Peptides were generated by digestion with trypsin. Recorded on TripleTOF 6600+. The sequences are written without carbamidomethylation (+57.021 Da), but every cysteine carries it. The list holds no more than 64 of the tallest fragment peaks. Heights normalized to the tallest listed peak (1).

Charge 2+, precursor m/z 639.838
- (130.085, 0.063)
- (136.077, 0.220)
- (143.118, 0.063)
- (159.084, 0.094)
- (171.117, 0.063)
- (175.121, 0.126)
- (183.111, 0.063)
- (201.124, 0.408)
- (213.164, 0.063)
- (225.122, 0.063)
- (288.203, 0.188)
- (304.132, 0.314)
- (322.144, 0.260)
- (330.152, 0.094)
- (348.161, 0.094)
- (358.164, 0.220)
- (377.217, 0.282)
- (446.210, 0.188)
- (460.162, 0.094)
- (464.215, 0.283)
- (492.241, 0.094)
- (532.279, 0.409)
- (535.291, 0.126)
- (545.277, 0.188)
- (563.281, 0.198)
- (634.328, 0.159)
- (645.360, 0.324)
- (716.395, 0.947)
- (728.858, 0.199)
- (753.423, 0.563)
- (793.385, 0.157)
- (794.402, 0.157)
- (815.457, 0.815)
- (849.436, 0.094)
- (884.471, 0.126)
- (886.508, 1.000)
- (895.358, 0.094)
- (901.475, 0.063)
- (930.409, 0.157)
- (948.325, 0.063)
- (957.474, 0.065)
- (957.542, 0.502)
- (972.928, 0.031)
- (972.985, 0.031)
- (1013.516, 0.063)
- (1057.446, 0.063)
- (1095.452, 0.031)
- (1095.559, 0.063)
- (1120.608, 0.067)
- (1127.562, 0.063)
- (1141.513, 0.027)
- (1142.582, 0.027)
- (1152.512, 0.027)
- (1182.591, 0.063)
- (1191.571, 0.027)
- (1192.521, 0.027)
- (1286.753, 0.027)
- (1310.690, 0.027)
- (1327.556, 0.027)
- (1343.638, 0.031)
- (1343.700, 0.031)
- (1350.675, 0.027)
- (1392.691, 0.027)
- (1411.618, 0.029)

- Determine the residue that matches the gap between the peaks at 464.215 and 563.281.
  Gap of 99.066 observed, consistent with residue mass 99.068 for valine (V).

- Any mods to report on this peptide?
  No modification to report.

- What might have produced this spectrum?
  GTYAAVALDELR, very strong, 99%

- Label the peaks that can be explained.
  136.08 is imm Y | 175.12 is y1 | 288.20 is y2 | 304.13 is b3-H2O | 322.14 is b3 | 358.16 is internal LDE | 446.21 is b5-H2O | 464.22 is b5 | 532.28 is y4 | 535.29 is a6 | 545.28 is b6-H2O | 563.28 is b6 | 634.33 is b7 | 645.36 is y5 | 716.40 is y6 | 815.46 is y7 | 886.51 is y8 | 957.54 is y9 | 1120.61 is y10

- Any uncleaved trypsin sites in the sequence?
  Zero.

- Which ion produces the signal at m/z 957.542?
  You are looking at y9 at m/z 957.542, which corresponds to the last 9 residues (AAVALDELR), charge 1+.

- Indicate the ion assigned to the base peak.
  m/z 886.508 represents y8, namely the last 8 residues (AVALDELR), charge 1+.

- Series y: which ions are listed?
  y1, y2, y4, y5, y6, y7, y8, y9 and y10.